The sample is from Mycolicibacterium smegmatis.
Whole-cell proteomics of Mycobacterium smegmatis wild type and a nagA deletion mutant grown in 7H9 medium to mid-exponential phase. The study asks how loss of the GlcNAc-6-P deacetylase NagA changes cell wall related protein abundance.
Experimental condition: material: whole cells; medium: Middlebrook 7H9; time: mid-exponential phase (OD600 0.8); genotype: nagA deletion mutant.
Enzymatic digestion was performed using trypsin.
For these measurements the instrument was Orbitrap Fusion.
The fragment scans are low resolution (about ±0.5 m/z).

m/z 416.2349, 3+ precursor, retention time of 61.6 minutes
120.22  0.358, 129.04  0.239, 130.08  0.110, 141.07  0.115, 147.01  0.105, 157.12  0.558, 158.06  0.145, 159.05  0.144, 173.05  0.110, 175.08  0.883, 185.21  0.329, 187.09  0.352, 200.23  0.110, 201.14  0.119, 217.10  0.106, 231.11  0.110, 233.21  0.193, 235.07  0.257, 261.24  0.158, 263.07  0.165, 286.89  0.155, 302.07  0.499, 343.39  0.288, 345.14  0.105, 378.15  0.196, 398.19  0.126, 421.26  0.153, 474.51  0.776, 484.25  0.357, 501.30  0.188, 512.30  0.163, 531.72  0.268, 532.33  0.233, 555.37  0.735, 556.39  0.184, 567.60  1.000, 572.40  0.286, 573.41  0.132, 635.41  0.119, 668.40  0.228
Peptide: IADDFLAGLRR - almost certain, 99%
Modifications: none
Elemental formula: C55H91N17O16
Error: -0.1 ppm
Observed mass: 1245.683 Da
Residues whose order the peaks leave open: D4-F5, G8-R10
Labelled peaks: 175.08 is y1, 501.30 is y4, 572.40 is y5, 286.89 is y5 2+, 343.39 is y6 2+, 474.51 is y8 2+, 531.72 is y9 2+, 567.60 is y10 2+, 185.21 is b2, 157.12 is a2 or y1-H2O, 120.22 is imm(F), 573.41 is y5 isotope